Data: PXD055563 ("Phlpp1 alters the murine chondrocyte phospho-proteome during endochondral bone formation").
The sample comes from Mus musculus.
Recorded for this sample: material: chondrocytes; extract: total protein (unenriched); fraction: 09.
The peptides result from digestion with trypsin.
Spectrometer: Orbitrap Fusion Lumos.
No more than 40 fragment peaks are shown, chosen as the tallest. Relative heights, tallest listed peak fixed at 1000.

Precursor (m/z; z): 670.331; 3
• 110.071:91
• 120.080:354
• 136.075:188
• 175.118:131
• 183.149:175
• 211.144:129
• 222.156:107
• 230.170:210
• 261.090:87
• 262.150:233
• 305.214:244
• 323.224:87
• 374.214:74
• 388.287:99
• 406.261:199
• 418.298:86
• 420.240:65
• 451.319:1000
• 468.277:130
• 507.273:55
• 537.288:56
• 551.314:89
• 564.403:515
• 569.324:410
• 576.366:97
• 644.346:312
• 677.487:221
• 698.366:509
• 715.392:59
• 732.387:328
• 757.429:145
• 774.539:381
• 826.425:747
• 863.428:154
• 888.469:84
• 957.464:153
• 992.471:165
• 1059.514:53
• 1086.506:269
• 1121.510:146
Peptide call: (+304.21)-YTYMEEMLGNVAGAR (very strong)
Modified residues: a TMTpro tag on the N-terminus
Molecular formula: C81[13C]7H138N20[15N]2O27S2
Calculated mass: 2007.9719 Da
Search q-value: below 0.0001
Species: Mus musculus
Observed mass: 2007.971 Da
Residues the ladder does not order: G9-V11, A12-A14
Peak assignments:
175.118  y1
374.214  y4
644.346  y7
757.429  y8
888.469  y9
468.277  b1
569.324  b2
732.387  b3
863.428  b4
992.471  b5
1121.510  b6
551.314  b2-H2O
136.075  Y immonium
305.214  whole tag
Probable co-eluting peptide: (+304.21)-TYEQMEFPLLK(+304.21), charge 3, m/z 669.71; its peaks: y1 451.319, y2 564.403, y3 677.487, b3 698.366, y4 774.539, b4 826.425, b5 957.464, b6 1086.506